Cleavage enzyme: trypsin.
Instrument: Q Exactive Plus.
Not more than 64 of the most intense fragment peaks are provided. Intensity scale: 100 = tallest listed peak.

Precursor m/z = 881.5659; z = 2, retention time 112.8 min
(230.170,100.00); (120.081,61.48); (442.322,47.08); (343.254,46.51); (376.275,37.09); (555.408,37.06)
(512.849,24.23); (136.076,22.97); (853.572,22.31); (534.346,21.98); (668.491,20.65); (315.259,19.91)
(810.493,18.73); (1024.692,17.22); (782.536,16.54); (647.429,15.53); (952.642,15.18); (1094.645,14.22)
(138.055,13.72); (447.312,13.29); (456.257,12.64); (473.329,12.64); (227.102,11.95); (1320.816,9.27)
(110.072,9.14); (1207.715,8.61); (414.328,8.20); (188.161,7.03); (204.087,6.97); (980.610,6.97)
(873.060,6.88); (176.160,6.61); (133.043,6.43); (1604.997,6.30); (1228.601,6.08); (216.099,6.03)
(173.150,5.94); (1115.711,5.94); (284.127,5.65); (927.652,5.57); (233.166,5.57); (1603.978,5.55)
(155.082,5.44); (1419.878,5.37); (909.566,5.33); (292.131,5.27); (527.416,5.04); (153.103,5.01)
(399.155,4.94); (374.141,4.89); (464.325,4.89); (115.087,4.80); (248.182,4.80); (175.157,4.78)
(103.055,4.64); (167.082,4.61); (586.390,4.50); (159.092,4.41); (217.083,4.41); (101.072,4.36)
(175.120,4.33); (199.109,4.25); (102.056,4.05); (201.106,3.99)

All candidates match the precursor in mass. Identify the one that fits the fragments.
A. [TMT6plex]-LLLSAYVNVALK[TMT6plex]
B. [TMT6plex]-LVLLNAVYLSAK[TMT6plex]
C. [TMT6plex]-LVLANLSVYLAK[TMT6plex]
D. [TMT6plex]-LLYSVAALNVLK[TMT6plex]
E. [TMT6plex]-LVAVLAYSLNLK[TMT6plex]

B
How many b and y ions match? 3 for A, 19 for B, 10 for C, 3 for D and 5 for E.

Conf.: high
What each peak is:
m/z 136.08: imm. Y
m/z 230.17: whole tag
m/z 315.26: a1
m/z 343.25: b1
m/z 376.28: y1
m/z 414.33: a2
m/z 442.32: b2
m/z 447.31: y2
m/z 527.42: a3
m/z 534.35: y3
m/z 555.41: b3
m/z 647.43: y4
m/z 668.49: b4
m/z 782.54: b5
m/z 810.49: y5
m/z 853.57: b6
m/z 873.06: p-NH3^2
m/z 909.57: y6
m/z 952.64: b7
m/z 980.61: y7
m/z 1094.65: y8
m/z 1115.71: b8
m/z 1207.72: y9
m/z 1320.82: y10
m/z 1419.88: y11